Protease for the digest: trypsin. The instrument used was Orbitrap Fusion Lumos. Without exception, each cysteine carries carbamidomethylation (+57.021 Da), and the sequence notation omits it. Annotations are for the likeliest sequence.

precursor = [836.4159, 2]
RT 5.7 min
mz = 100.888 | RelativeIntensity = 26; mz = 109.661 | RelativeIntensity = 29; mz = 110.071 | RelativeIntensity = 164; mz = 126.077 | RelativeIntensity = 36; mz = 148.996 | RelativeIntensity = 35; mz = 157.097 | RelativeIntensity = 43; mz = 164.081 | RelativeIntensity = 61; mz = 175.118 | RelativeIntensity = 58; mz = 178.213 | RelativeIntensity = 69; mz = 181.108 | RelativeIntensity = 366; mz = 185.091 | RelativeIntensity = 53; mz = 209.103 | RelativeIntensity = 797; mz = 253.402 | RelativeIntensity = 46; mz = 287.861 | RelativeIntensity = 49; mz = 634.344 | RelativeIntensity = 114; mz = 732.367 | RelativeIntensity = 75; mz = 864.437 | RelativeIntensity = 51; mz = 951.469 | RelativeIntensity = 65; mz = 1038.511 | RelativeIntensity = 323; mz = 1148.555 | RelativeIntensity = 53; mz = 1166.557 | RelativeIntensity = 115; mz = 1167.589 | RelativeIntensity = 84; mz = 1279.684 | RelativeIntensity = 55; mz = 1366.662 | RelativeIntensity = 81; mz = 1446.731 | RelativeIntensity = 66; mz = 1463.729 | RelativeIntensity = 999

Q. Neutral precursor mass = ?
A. Neutral mass: 1670.817 Da; formula: (m/z − 1.00728) × 2.

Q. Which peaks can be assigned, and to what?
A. {"110.071": "immonium H", "157.097": "internal PS-CO", "175.118": "y(1)", "181.108": "a(2)", "185.091": "internal PS", "209.103": "b(2)", "634.344": "y(6)", "732.367": "y(14)++", "864.437": "y(8)", "951.469": "y(9)", "1038.511": "y(10)", "1148.555": "y(11)-H2O", "1166.557": "y(11)", "1366.662": "y(13)", "1463.729": "y(14)"}

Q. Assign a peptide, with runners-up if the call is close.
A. HAPSLQSSTEASSITR 0.99